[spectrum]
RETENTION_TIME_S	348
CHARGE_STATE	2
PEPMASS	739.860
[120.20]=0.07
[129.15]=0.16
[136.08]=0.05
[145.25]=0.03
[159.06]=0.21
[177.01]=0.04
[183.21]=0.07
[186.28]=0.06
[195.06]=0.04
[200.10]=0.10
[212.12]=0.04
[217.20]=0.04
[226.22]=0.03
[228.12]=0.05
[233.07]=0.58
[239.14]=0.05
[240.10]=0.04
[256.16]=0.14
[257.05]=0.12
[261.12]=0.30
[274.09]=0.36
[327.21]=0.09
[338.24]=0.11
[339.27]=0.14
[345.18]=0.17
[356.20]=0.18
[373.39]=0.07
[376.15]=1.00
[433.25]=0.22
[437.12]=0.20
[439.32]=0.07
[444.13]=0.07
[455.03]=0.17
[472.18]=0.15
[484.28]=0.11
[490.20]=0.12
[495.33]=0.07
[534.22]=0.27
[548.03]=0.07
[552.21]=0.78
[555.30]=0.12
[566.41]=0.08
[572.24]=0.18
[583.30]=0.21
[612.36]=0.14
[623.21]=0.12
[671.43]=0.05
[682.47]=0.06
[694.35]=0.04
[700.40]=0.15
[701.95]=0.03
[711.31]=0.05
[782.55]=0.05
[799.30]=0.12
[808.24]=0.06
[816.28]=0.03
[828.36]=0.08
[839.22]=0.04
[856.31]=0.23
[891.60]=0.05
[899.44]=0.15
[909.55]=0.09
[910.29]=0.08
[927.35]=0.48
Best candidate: KVQQVSEGAPYDGT - 0.98
Mods: none
Molecular formula: C63H99N17O24
Monoisotopic mass: 1477.7049 Da
Share of listed intensity explained: 47%
Precursor neutral mass: 1477.705 Da
Fragment annotation: 136.08 = Y immonium, 159.06 = y2-H2O, 177.01 = y2, 200.10 = a2, 228.12 = b2, 274.09 = y3-H2O, 338.24 = b3-H2O, 339.27 = b3-NH3, 356.20 = b3, 437.12 = y4-H2O, 455.03 = y4, 484.28 = b4, 534.22 = y5-H2O, 552.21 = y5, 555.30 = a5, 566.41 = b5-NH3, 583.30 = b5, 623.21 = y6, 799.30 = b7, 828.36 = a8, 856.31 = b8, 899.44 = a9, 927.35 = b9

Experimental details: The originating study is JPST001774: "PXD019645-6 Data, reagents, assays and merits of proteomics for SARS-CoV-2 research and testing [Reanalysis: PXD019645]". The protease here was trypsin. Spectra from Orbitrap Fusion Lumos. Expect fragment mass errors of up to 0.5 m/z.